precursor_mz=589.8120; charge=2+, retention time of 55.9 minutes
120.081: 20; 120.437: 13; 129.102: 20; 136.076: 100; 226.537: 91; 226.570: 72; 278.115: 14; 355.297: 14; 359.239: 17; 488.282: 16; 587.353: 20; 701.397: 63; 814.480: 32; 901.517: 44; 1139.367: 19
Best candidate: GGYSINVELAR [99%]
Modified residues: none
Chemical formula: C51H83N15O17
Theoretical neutral mass: 1177.6091 Da
Intensity explained: 55%
Cleavages seen: 6 of 10
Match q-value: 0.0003
From protein: Alkaline phosphatase (SAMN02745226_00303, A0A1M7RXQ4)
Location: 308-318
Protein's organism: Fervidobacterium gondwanense
Observed mass: 1177.609 Da
Order not shown by the fragments: G1-Y3, L9-R11
Peak annotations:
120.081: 20 none; 120.437: 13 none; 129.102: 20 none; 136.076: 100 Imm-Y; 226.537: 91 none; 226.570: 72 none; 278.115: 14 b3; 355.297: 14 none; 359.239: 17 y3; 488.282: 16 y4; 587.353: 20 y5; 701.397: 63 y6; 814.480: 32 y7; 901.517: 44 y8; 1139.367: 19 none

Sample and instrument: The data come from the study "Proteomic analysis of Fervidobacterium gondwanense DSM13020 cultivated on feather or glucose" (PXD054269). Sample origin: Fervidobacterium gondwanense DSM 13020. Digestion enzyme: trypsin. Instrument used: Orbitrap Exploris 480.